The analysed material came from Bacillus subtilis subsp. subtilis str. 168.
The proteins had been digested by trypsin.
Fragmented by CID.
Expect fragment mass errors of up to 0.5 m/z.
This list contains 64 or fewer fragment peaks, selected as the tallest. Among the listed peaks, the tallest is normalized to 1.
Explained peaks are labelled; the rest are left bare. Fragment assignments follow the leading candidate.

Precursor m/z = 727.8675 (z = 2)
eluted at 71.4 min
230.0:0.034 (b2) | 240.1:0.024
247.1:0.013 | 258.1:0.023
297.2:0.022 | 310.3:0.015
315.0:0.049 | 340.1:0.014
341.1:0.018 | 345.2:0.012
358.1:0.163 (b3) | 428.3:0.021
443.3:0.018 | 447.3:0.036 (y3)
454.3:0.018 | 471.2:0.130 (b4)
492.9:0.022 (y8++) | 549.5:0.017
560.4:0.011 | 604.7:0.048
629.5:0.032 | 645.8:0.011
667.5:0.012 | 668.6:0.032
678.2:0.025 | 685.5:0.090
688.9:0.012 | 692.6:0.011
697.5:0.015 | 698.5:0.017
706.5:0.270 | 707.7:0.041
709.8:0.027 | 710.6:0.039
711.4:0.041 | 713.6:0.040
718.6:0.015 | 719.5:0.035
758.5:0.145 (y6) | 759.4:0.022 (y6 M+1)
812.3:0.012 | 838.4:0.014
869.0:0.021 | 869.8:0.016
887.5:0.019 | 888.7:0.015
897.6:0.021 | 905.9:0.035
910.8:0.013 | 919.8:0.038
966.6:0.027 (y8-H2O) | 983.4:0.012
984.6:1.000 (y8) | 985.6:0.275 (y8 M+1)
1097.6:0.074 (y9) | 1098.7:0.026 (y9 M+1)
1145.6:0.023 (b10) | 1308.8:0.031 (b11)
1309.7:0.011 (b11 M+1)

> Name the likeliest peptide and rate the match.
{"(carb)-GEQLPEPTLHYK": "85%"}

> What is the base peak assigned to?
The peak at m/z 984.6 is y8: the last 8 residues (PEPTLHYK), charge 1+.

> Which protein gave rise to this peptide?
Surfactin synthase subunit 2 (srfAB, Q04747), residues 2243 to 2254.

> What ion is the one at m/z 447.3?
m/z 447.3 is due to y3, that is, the last 3 residues (HYK), charge 1+.

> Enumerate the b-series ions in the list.
b2, b3, b4, b10 and b11.